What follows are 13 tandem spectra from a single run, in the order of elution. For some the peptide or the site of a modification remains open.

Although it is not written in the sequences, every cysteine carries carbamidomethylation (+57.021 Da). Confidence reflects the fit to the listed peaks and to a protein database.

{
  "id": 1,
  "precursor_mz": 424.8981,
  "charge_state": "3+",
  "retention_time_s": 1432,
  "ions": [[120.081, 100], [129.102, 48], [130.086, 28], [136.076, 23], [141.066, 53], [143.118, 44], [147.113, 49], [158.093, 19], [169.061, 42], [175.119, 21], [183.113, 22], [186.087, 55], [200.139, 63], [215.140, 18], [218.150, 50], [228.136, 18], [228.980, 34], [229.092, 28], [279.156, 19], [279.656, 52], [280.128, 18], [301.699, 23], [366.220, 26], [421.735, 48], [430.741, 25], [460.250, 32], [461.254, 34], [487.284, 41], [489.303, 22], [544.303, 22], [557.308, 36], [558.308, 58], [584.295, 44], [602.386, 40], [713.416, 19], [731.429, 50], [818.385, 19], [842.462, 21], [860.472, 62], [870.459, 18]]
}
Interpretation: unassigned

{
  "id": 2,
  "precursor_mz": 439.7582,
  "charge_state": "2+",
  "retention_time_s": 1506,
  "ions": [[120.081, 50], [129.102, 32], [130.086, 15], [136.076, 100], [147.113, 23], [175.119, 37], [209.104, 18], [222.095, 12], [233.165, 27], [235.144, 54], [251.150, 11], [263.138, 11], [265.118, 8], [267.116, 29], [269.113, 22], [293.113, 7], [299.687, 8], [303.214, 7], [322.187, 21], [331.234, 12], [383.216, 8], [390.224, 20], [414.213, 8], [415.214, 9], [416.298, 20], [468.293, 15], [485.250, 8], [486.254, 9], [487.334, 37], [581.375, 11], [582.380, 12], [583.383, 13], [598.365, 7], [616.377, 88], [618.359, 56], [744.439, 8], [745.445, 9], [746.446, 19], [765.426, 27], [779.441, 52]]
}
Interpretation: LFSDLKR
Confidence in the match: leaning, 80%
Peak identities: 120.08 = immonium F, 175.12 = y1, 233.17 = a2, 303.21 = y2, 383.22 = y6(2+), 416.30 = y3, 618.36 = y5, 765.43 = y6

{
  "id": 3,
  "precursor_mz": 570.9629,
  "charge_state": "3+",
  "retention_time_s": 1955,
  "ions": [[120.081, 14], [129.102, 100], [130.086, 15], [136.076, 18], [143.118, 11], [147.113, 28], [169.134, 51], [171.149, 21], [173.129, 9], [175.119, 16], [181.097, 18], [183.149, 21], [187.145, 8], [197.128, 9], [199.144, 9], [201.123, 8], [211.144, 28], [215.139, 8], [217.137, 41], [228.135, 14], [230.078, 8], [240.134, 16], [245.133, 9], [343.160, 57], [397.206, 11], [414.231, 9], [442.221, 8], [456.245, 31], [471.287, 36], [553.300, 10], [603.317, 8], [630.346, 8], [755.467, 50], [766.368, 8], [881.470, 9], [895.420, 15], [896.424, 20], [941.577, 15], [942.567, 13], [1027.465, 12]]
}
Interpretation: no reliable match

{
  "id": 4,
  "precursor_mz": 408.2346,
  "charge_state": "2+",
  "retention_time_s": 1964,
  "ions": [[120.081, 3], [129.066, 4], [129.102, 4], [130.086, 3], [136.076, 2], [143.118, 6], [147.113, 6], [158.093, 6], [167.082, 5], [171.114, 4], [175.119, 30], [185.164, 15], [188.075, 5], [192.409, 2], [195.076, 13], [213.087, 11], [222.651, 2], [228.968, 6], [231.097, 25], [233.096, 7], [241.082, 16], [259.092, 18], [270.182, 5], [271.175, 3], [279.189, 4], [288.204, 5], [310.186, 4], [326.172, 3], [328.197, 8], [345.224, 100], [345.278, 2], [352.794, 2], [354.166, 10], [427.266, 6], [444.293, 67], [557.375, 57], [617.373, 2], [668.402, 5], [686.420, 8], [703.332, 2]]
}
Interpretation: EEIVGLR
Confidence in the match: confident, 98%
Molecular formula: C35H62N10O12 | Bond coverage: 6 of 6 | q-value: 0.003
Peak identities: 143.12 = internal GL-28, 158.09 = y1-17, 171.11 = internal GL, 175.12 = y1, 222.65 = y4(2+), 231.10 = a2, 241.08 = b2-18, 259.09 = b2, 270.18 = internal IVG, 271.18 = y2-17, 279.19 = y5(2+), 288.20 = y2, 328.20 = y3-17, 345.22 = y3, 354.17 = b3-18, 427.27 = y4-17, 444.29 = y4, 557.38 = y5, 668.40 = y6-18, 686.42 = y6

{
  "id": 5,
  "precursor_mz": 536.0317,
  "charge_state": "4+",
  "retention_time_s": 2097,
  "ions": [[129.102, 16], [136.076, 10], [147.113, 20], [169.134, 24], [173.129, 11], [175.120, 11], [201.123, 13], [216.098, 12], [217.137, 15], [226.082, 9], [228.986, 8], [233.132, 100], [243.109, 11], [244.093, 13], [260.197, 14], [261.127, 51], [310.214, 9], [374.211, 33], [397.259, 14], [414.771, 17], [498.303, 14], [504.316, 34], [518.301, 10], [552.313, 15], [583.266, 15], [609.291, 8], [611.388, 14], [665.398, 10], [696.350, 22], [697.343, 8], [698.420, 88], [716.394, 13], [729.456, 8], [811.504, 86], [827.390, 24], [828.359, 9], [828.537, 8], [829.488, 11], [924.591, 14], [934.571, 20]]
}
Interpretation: no peptide assigned
A peptide near this m/z would explain some peaks: M(+15.99)LISLTHLK (2+), giving 147.11 = y1, 260.20 = y2, 261.13 = b2, 374.21 = b3, 397.26 = y3, 498.30 = y4, 611.39 = y5, 698.42 = y6, 811.50 = y7, 924.59 = y8

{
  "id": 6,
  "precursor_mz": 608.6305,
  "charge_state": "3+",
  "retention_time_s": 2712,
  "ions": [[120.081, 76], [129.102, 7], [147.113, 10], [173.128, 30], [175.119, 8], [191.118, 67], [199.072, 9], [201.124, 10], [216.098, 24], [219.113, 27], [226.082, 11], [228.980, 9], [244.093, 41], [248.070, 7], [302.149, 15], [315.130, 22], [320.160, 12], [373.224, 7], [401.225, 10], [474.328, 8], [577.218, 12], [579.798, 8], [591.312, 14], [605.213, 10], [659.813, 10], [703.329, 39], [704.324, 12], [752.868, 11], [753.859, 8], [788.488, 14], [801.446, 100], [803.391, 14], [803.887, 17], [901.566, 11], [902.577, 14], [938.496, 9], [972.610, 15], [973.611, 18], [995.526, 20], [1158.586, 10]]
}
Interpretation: AFTVSCYGHPLSELSR
Confidence in the match: confident, 99%
Molecular formula: C80H122N22O25S | Bond coverage: 10 of 15 | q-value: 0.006
Peak identities: 120.08 = immonium F, 173.13 = internal TV-28, 175.12 = y1, 191.12 = a2, 201.12 = internal TV, 219.11 = b2, 248.07 = internal SC, 302.15 = b3-18, 320.16 = b3, 401.23 = y7(2+), 579.80 = y10(2+), 591.31 = y5, 659.81 = y11(2+), 703.33 = y12(2+), 752.87 = y13(2+), 801.45 = y7, 803.39 = y14(2+), 803.89 = y14(2+) 13C, 938.50 = y8, 995.53 = y9, 1158.59 = y10

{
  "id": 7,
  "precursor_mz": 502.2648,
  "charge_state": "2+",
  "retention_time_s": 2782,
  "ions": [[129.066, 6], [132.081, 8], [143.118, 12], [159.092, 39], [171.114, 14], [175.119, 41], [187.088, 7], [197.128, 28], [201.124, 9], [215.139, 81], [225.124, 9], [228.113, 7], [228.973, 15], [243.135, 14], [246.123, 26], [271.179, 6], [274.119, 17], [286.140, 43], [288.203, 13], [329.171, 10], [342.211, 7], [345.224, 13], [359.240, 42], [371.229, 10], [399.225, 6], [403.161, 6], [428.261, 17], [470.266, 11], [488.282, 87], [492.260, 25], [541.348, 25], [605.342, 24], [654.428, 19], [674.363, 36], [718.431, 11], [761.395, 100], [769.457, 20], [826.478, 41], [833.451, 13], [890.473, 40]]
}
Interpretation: unassigned

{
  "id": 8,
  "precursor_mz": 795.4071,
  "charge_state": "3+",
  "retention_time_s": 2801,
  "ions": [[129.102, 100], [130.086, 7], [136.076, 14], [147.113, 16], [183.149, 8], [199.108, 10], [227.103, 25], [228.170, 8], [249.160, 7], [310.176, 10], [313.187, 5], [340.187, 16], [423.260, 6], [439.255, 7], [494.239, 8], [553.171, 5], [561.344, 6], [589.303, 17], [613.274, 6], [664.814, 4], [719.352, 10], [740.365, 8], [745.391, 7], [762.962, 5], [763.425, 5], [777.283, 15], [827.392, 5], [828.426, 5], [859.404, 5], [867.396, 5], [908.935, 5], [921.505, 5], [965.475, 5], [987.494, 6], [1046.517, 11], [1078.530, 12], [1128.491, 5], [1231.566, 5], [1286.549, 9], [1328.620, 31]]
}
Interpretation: no peptide assigned

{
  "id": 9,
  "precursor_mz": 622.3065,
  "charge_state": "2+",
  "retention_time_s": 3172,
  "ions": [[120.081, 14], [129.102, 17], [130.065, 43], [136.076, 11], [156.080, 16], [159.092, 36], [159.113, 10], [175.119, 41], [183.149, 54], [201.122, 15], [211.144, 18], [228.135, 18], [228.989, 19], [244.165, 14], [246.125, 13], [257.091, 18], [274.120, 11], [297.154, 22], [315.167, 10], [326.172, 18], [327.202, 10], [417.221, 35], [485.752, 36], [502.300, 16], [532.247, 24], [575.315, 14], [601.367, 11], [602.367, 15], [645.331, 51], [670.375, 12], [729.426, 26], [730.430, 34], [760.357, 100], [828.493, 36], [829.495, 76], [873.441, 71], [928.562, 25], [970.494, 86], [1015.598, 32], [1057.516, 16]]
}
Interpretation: unidentified
A peptide near this m/z would explain some peaks: GGLSVVQVVVER (2+), giving 175.12 = y1, 228.14 = b3, 315.17 = b4, 502.30 = y4, 601.37 = y5, 729.43 = y6, 828.49 = y7

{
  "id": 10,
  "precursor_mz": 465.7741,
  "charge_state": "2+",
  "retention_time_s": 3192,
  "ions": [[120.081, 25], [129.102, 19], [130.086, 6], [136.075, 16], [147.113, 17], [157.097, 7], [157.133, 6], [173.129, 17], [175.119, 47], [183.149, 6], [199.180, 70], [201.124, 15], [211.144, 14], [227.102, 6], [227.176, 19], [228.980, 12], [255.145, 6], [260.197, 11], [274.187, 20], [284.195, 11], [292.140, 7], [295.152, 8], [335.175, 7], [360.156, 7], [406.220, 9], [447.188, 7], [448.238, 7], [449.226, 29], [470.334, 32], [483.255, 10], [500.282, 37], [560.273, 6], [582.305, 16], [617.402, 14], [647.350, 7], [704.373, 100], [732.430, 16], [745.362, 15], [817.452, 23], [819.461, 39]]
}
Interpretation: LLGFPEVR
Confidence in the match: fairly confident, 95%
Molecular formula: C44H71N11O11 | Bond coverage: 6 of 7 | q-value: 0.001
Peak identities: 120.08 = immonium F, 175.12 = y1, 199.18 = a2, 227.10 = internal PE, 227.18 = b2, 274.19 = y2, 284.20 = b3, 483.26 = y4-17, 500.28 = y4, 647.35 = y5, 704.37 = y6, 817.45 = y7

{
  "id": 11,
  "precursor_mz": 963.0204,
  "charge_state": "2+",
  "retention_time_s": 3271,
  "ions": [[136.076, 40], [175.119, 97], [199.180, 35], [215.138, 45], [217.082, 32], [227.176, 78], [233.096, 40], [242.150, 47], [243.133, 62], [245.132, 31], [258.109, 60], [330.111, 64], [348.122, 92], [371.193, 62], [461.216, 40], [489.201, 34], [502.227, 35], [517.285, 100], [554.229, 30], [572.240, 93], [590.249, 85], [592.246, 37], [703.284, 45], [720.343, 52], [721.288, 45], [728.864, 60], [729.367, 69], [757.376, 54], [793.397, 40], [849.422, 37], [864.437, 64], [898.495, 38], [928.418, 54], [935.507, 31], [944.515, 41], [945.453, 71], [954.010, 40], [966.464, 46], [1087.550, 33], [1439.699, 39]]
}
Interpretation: no reliable match

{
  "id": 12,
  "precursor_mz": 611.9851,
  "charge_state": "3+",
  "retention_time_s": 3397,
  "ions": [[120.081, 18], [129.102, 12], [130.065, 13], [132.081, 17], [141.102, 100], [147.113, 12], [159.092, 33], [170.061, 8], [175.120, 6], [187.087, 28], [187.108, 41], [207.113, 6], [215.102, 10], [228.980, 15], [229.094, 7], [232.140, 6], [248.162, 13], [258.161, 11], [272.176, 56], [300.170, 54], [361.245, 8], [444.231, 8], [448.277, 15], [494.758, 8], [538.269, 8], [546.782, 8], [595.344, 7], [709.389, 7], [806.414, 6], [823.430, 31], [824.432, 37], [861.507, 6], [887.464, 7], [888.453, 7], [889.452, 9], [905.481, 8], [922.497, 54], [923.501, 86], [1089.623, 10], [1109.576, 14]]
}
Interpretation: DVTSGDGIDILTISKDGK
Confidence in the match: tentative, 60%
Peak identities: 129.10 = y1-18, 147.11 = y1, 187.11 = a2, 215.10 = b2, 861.51 = y8, 1089.62 = y10

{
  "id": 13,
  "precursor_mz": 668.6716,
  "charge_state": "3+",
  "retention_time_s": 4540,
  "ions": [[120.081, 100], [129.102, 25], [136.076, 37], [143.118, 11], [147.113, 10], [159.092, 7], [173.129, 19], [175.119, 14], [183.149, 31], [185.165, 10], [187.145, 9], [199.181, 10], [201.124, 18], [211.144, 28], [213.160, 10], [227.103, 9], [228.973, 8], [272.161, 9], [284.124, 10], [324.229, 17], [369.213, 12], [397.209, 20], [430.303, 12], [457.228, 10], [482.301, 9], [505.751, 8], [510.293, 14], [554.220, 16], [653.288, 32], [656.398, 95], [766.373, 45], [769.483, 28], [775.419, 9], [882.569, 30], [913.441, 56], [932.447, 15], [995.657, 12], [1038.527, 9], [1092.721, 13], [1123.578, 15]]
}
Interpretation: GFNHLDGLLDFGDALMIR
Confidence in the match: tentative, 45%
Peak identities: 120.08 = immonium F, 175.12 = y1, 775.42 = y7

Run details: The peptides come from proteins digested with trypsin. Fragment spectra were generated by HCD and measured on Orbitrap Exploris 480.